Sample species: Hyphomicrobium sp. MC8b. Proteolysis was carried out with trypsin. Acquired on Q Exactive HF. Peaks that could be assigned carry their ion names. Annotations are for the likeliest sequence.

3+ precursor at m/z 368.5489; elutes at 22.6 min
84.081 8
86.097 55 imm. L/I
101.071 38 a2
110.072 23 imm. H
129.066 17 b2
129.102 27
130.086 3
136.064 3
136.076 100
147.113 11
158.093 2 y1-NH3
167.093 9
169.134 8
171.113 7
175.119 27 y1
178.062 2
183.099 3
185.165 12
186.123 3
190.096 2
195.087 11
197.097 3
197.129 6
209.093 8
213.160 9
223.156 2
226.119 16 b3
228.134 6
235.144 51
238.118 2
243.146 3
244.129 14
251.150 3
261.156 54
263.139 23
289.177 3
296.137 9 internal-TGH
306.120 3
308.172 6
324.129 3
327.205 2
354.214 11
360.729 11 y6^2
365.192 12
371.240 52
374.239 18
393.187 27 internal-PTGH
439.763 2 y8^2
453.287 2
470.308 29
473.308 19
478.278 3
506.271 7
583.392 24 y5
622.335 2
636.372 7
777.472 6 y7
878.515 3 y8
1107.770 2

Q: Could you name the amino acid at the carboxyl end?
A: Arginine (R)

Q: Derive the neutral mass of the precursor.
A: By the relation M = (m/z − 1.00728) × 3, M is 1102.625 Da.

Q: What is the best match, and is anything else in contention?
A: GAPTGHVVPIR, 0.99

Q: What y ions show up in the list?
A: y1, y5, y6, y7 and y8.

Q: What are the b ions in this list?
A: b2 and b3.

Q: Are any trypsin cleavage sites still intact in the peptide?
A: None were missed.